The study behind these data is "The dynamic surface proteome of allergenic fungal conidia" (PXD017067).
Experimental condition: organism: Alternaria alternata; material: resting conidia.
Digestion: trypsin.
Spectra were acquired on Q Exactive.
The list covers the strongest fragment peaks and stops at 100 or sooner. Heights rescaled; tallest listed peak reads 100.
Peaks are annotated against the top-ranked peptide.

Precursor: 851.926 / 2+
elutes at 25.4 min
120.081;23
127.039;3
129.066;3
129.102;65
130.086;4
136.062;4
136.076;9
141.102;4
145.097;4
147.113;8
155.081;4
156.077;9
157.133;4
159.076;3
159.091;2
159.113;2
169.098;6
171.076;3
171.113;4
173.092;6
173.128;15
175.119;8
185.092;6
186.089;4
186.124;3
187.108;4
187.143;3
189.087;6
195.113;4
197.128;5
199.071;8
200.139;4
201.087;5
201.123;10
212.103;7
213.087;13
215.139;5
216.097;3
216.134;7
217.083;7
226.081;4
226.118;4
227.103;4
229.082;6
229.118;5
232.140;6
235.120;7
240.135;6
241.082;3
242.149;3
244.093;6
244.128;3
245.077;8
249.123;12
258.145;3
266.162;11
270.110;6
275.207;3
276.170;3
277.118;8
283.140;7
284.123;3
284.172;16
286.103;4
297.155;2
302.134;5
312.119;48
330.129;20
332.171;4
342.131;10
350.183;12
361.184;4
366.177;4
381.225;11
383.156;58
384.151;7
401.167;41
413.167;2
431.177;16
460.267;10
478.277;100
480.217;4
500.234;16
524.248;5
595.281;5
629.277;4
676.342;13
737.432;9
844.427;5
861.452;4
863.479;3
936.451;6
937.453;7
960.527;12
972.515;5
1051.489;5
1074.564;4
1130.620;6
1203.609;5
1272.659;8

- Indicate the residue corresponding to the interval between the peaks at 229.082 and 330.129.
  That is a gap of 101.047, so it matches threonine (T) (residue mass 101.048).

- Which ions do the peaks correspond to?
  147.113 y1 +K, 284.172 y2 +H, 381.225 y3 +P, 478.277 y4 +P, 863.479 y8, 960.527 y9 +P, 1074.564 y10 +N, 1203.609 y11 +E, 229.082 b2 +(+42.01)-AD, 330.129 b3 +T, 401.167 b4 +A, 500.234 b5 +V, 629.277 b6 +E, 129.102 y1-H2O, 130.086 y1-NH3, 266.162 y2-H2O, 460.267 y4-H2O, 312.119 b3-H2O, 383.156 b4-H2O, 201.087 a2, 302.134 a3, 283.140 internal NPA, 332.171 internal PPH

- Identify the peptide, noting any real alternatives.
  (+42.01)-ADTAVENPANTVPPHK (0.99)